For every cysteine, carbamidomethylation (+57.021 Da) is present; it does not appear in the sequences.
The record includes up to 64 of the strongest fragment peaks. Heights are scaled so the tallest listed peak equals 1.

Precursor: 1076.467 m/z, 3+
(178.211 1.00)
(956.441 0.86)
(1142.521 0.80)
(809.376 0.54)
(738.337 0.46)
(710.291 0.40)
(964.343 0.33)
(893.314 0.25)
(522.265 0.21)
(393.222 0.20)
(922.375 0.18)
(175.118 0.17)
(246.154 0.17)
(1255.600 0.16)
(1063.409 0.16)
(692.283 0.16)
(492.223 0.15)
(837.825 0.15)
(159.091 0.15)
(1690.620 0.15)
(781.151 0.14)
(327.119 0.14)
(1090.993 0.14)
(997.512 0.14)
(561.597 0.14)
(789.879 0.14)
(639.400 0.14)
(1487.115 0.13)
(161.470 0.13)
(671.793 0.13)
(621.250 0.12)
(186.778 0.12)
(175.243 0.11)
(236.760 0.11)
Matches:
  TGMYWAPDSADYEDAVAEIWFASEEFAR (prob. 90%)
Modifications: none; Formula: C147H199N33O48S; Monoisotopic mass: 3226.3866 Da; Backbone bonds with an ion: 11 of 27; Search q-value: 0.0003; Species: Mycolicibacterium smegmatis; Neutral mass: 3226.379 Da; Stretches of unproven order: T1-A6, P7-D8, S9-E18, S23-E24
Fragment ions:
159.091,imm. W
175.118,y1
246.154,y2
393.222,y3
492.223,int. WFAS
522.265,y4
621.250,b5-H2O
692.283,b6-H2O
710.291,b6
738.337,y6
809.376,y7
922.375,b8
956.441,y8
1142.521,y9
1255.600,y10

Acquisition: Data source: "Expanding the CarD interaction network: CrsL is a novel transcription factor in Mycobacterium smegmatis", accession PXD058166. In terms of species, the sample is from Mycolicibacterium smegmatis. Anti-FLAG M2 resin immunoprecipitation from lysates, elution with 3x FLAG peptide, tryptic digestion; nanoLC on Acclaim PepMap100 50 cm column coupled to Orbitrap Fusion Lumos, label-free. The sample: material: cells; genotype: ApeB-FLAG; treatment: anhydrotetracycline induction; dose: 10 ng/mL anhydrotetracycline; time: stationary phase (24 h); medium: Middlebrook 7H9 with 0.2% glycerol and 0.05% Tween 80; extract: anti-FLAG immunoprecipitation eluate. Digestion was done with trypsin. Setup: Orbitrap Fusion Lumos, HCD.